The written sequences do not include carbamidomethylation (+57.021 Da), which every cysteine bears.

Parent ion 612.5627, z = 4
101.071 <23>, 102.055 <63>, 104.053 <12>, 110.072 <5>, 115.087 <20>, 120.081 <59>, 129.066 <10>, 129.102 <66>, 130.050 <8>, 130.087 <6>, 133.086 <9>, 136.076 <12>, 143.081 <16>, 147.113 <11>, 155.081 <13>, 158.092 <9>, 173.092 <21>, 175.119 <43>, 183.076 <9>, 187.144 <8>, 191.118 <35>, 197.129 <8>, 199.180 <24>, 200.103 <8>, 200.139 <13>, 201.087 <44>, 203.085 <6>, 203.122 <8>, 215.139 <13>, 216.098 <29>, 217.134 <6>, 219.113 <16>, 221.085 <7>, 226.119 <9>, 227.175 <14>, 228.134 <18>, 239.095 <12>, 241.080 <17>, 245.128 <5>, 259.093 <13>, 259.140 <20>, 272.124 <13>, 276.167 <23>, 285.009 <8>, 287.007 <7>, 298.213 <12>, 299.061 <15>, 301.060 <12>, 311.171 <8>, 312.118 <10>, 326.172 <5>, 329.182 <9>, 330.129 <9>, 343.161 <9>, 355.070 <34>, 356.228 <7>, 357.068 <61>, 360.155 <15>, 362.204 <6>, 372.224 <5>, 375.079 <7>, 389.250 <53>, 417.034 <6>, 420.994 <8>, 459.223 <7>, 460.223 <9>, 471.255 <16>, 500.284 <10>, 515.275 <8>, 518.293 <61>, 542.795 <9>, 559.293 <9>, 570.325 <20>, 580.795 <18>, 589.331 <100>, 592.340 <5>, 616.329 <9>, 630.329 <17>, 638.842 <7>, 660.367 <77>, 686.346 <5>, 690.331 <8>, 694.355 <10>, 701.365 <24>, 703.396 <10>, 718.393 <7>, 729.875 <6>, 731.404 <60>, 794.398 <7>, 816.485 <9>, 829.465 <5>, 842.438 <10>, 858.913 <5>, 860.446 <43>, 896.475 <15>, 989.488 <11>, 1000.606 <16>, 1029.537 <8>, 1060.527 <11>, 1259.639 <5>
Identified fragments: 175.119 is y1 +R; 276.167 is y2 +T; 389.250 is y3 +I; 518.293 is y4 +E; 589.331 is y5 +A; 660.367 is y6 +A; 731.404 is y7 +A; 860.446 is y8 +E; 989.488 is y9 +E; 1060.527 is y10 +A; 356.228 is b3 +KNL; 471.255 is b4 +D; 570.325 is b5 +V; 701.365 is b6 +M; 829.465 is b7 +K; 1029.537 is b9 +EA; 515.275 is b9(2+); 580.795 is b10(2+) +M; 1259.639 is b11 +V; 630.329 is b11(2+); 694.355 is b12(2+) +Q; 729.875 is b13(2+) +A; 794.398 is b14(2+) +E; 858.913 is b15(2+) +E; 158.092 is y1-NH3; 259.140 is y2-NH3; 372.224 is y3-NH3; 500.284 is y4-H2O; 842.438 is y8-H2O; 226.119 is b2-NH3; 115.087 is int. AA-CO; 143.081 is int. AA; 173.092 is int. EA-CO; 183.076 is int. EA-H2O; 187.144 is int. IT-CO; 197.129 is int. IT-H2O; 200.103 is int. QA; 200.139 is int. NL-CO; 201.087 is int. EA; 203.085 is int. AM; 215.139 is int. IT; 228.134 is int. NL; 241.080 is int. EE-H2O; 259.093 is int. EE; 272.124 is int. EAA; 311.171 is int. KEA-H2O; 312.118 is int. AEE-H2O; 329.182 is int. KEA; 330.129 is int. AEE; 343.161 is int. NLD; 460.223 is int. MKEA; 101.071 is immonium Q; 102.055 is immonium E; 104.053 is immonium M
Best hit: KNLDVMKEAMVQAEEAAAEITR
How sure: confident
PTMs: none; Elemental formula: C102H175N29O36S2; Mass error: +0.9 ppm; Source protein: Nucleolar protein 56 (NOP56, O00567); Precursor neutral mass: 2446.222 Da; Stretches of unproven order: K1-L3, E8-A9

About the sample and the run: Species: Homo sapiens. Recorded for this sample: material: peripheral blood mononuclear cells; treatment: inflammatory stimulation plus dexamethasone; extract: nuclear proteins; method: Q Exactive LC-MS/MS. Digest: trypsin. The data were collected using HCD fragmentation.